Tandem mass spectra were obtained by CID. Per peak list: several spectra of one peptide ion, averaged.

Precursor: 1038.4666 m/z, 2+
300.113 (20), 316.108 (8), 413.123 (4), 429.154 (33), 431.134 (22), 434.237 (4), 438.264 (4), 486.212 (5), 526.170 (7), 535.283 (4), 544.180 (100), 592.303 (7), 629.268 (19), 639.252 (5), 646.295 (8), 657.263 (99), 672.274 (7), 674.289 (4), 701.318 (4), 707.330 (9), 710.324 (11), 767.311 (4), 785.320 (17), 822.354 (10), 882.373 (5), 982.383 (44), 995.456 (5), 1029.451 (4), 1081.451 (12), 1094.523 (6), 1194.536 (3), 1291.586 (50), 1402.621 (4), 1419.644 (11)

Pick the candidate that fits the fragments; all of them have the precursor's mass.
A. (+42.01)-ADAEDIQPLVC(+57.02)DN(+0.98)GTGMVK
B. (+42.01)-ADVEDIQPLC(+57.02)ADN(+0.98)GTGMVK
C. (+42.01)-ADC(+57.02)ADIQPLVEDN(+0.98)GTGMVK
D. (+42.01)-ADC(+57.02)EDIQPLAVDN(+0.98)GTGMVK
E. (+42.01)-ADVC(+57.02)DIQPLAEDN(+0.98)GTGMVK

A; (+42.01)-ADAEDIQPLVC(+57.02)DN(+0.98)GTGMVK.

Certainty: very strong, 99%
Peak identities: y4 = 434.237 | y5 = 535.283 | y6 = 592.303 | y7 = 707.330 | y8 = 822.354 | y9 = 982.383 | y10 = 1081.451 | y11 = 1194.536 | y12 = 1291.586 | y12++ = 646.295 | y13 = 1419.644 | y13++ = 710.324 | b3 = 300.113 | b4 = 429.154 | b5 = 544.180 | b6 = 657.263 | b7 = 785.320 | b8 = 882.373 | b9 = 995.456 | b10 = 1094.523 | y13-NH3 = 1402.621 | y13-H2O++ = 701.318 | b5-H2O = 526.170 | b6-H2O = 639.252 | b7-H2O = 767.311 | a6 = 629.268 | precursor-H2O++ = 1029.451 | internal DAE = 316.108 | internal DAED = 431.134 | internal QPLV = 438.264 | internal EDIQ = 486.212